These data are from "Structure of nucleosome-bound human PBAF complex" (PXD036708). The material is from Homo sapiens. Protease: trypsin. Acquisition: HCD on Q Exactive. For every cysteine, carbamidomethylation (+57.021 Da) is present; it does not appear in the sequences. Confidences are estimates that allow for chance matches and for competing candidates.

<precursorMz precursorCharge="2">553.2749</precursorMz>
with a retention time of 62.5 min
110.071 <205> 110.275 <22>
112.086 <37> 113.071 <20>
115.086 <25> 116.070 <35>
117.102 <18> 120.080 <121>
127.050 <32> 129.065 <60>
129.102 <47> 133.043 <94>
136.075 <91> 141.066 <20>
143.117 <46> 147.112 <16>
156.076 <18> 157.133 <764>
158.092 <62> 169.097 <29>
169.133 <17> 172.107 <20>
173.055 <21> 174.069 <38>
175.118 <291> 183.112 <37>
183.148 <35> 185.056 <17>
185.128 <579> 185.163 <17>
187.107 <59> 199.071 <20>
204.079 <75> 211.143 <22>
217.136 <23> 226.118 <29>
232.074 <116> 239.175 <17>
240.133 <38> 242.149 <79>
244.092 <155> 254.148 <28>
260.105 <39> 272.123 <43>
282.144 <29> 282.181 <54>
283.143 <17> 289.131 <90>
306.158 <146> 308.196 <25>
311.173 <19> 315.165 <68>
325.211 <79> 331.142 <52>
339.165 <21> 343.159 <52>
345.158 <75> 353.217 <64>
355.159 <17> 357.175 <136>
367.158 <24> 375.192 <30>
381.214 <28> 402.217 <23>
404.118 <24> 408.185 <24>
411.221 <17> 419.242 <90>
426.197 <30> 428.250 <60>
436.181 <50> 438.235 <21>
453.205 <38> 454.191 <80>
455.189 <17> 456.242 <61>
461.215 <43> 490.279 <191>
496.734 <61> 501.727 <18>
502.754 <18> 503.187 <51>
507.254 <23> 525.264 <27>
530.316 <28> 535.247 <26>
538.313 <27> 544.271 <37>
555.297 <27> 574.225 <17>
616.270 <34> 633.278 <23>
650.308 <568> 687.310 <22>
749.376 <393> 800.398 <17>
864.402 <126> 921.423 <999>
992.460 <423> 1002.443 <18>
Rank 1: LAGDVCAIMR
Confidence in the match: 0.99
Other possibilities: none close
Mods: only the fixed ones
Molecular formula: C45H80N14O14S2
Calculated monoisotopic mass: 1104.5420 Da
Precursor error: -6.1 ppm
Matched intensity: 74%
Bond coverage: 9 of 9
From protein: SWI/SNF complex subunit SMARCC2 (SMARCC2, Q8TAQ2)
Location: 490-499
Taxon: Homo sapiens
Ions assigned:
112.09: immonium R-NH3
129.07: internal-AG
133.04: immonium C(cam)
157.13: a(2)
158.09: y(1)-NH3
173.06: internal-GD
175.12: y(1)
185.13: b(2)
204.08: internal-CA-CO
232.07: internal-CA
242.15: b(3)
244.09: internal-AGD
260.11: internal-VC
272.12: internal-GDV
289.13: y(2)-NH3
306.16: y(2)
331.14: internal-VCA
339.17: b(4)-H2O
343.16: internal-AGDV
345.16: internal-CAI
357.18: b(4)
375.19: y(6) 2+
402.22: y(3)-NH3
419.24: y(3)
428.25: a(5)
438.24: b(5)-H2O
456.24: b(5)
461.22: y(8) 2+
490.28: y(4)
496.73: y(9) 2+
544.27: precursor-H2O 2+
616.27: b(6)
633.28: y(5)-NH3
650.31: y(5)
687.31: b(7)
749.38: y(6)
800.40: b(8)
864.40: y(7)
921.42: y(8)
992.46: y(9)